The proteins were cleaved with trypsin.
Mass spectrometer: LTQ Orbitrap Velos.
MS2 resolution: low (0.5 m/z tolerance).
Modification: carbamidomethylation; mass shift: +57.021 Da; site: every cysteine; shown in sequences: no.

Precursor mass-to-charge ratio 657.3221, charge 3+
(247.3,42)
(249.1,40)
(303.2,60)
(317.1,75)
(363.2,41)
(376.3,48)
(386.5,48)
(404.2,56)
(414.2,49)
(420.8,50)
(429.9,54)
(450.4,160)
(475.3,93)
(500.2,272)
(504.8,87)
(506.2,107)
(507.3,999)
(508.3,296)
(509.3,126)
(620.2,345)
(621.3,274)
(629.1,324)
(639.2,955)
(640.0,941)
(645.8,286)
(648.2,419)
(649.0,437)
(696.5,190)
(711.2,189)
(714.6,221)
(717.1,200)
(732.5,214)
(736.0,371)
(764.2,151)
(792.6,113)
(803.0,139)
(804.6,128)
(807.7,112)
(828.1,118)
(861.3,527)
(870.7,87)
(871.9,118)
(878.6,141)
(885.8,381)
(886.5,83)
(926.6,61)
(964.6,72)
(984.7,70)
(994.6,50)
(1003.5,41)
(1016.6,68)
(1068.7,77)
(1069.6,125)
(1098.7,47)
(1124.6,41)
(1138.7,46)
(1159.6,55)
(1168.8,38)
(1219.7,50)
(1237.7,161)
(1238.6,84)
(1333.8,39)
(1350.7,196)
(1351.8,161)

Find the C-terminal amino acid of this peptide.
R, arginine.

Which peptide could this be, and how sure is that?
AEDALTLSYGSELIGM[Oxidation]QR
How sure: 99%
Alternative assignments: none

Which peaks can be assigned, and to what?
y2 (303.2), y3 (450.4), y8++ (475.3), b5 (500.2), y4 (507.3), y4 isotope (508.3), y5 (620.2), y11++ (629.1), b7-H2O (696.5), b7 (714.6), b14++ (732.5), y13++ (736.0), y14++ (792.6), y15++ (828.1), y16++ (885.8), b9 (964.6), b10-H2O (1003.5), b12-H2O (1219.7), b12 (1237.7), b12 isotope (1238.6), b13 (1350.7), b13 isotope (1351.8)